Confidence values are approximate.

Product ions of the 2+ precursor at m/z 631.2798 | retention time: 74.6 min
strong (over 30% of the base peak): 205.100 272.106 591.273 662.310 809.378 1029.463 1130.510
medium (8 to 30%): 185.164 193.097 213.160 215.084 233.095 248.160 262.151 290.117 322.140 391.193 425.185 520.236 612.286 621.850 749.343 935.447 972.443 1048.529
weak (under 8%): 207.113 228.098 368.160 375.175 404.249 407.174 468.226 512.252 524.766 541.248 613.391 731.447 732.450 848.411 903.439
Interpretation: MTGYFAAEESR
Conf.: very strong
Molecular formula: C54H80N14O19S; Explained intensity: 74%; Cleavages seen: 9 of 10; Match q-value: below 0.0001; Protein match: Threonine synthase (thrC, Q8KAW6); Protein's organism: Chlorobaculum tepidum; Measured neutral mass: 1260.545 Da; Order taken from the database: S10-R11
Peak identities: a2 (205.100), b2-H2O (215.084), b2 (233.095), y2 (262.151), b3-H2O (272.106), b3 (290.117), internal TGY (322.140), internal GYF (368.160), y3 (391.193), y4 (520.236), y5 (591.273), y6 (662.310), y7 (809.378), y8 (972.443), y9 (1029.463), y10 (1130.510)

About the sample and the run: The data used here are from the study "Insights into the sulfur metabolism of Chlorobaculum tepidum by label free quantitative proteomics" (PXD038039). Sample from Chlorobaculum tepidum TLS. Protease: trypsin. Fragmentation | HCD.